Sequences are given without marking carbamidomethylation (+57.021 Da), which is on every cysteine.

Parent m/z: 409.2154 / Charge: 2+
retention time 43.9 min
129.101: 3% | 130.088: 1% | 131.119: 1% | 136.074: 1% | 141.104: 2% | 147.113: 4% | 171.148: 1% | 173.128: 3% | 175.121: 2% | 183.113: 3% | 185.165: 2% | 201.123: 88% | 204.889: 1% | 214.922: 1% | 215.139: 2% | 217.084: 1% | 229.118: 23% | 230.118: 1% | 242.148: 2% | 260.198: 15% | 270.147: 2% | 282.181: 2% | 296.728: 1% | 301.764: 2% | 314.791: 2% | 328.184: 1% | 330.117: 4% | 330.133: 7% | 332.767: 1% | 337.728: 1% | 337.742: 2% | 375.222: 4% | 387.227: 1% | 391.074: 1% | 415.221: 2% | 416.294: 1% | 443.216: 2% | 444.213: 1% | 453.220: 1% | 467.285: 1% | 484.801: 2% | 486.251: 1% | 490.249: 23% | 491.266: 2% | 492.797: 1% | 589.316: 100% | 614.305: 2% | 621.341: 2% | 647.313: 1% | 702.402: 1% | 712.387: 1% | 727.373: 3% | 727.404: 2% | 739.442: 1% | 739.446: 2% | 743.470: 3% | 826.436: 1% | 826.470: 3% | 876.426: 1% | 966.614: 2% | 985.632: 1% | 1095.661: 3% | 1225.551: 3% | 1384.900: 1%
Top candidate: DLVDDIK, 99%
Modified residues: none
Matched intensity: 74%
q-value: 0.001
Matched peaks:
- y1-H2O, 129.10
- y1-NH3, 130.09
- y1, 147.11
- a2, 201.12
- b2, 229.12
- y2, 260.20
- b3, 328.18
- y3, 375.22
- a4, 415.22
- b4, 443.22
- y4, 490.25
- y5, 589.32
- y6, 702.40

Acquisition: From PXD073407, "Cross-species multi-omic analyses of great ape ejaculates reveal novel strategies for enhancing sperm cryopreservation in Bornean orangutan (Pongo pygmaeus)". Species listed for the study: Pan troglodytes and Pongo pygmaeus. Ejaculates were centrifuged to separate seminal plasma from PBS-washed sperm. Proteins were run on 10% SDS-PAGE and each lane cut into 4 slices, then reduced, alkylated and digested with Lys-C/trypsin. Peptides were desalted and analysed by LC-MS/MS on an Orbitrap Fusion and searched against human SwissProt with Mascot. The digestion used trypsin. Instrument used: Orbitrap Fusion.